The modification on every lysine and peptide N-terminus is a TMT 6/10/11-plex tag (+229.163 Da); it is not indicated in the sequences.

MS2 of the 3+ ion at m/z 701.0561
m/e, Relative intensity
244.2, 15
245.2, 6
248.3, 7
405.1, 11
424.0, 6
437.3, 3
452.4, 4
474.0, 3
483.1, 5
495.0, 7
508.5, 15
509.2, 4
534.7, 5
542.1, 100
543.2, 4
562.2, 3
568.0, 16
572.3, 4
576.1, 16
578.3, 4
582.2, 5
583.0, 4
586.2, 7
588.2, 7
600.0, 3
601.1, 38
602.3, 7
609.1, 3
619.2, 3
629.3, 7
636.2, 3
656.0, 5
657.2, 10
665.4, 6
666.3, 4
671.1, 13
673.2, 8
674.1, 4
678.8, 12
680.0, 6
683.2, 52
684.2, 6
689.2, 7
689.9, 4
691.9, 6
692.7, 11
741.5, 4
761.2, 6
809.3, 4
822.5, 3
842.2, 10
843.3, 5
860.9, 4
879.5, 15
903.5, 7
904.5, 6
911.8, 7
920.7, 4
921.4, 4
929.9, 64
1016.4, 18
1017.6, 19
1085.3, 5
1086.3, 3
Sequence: IWGLGFLPQVSTDLTPQ (confidence 90%)
Modified residues: only the fixed ones; Bonds covered: 5 of 16; Observed mass: 2100.146 Da
What each peak is:
- y2, 244.2
- b3, 586.2
- y6-17, 657.2
- b10^2+, 671.1
- y7, 761.2
- b6, 903.5
- b15^2+, 929.9
- b7, 1016.4

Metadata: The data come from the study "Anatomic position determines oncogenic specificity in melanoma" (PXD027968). This one is from Homo sapiens. Sample conditions: strain: WM3918; material: melanoma cells; genotype: CRKL overexpression; extract: anti-V5 immunoprecipitation; multiplexed groups: V5-tagged CRKL bait (6 replicates) and untagged CRKL control (5 replicates). Protease used: trypsin. Spectra were acquired by CID fragmentation; the instrument was Orbitrap Fusion Lumos. Low-resolution MS/MS; allow 0.5 m/z on fragment masses.